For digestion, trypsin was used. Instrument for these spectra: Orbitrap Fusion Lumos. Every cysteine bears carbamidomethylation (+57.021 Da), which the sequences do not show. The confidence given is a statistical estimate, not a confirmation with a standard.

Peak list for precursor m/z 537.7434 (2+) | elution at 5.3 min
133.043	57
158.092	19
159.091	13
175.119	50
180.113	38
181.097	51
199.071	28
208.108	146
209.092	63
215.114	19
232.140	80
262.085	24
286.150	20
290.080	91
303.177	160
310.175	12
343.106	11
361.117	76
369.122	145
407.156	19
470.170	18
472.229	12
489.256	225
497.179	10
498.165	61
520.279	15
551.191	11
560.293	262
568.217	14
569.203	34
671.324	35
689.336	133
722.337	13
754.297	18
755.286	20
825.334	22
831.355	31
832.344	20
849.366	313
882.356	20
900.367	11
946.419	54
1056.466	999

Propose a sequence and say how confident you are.
* QPCEAWAGR: 99%

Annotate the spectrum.
imm. C(cam)	133.04
y1-NH3	158.09
imm. W	159.09
y1	175.12
b2-H2O	208.11
b2-NH3	209.09
y2-NH3	215.11
y2	232.14
CE-CO internal	262.09
y3-NH3	286.15
CE internal	290.08
y3	303.18
CEA-H2O internal	343.11
CEA internal	361.12
b3-NH3	369.12
y4-NH3	472.23
y4	489.26
b4-H2O	497.18
b4-NH3	498.17
y5	560.29
b5-H2O	568.22
b5-NH3	569.20
y6-H2O	671.32
y6	689.34
b6-H2O	754.30
b6-NH3	755.29
b7-H2O	825.33
y7-H2O	831.36
y7-NH3	832.34
y7	849.37
b8-H2O	882.36
b8	900.37
y8	946.42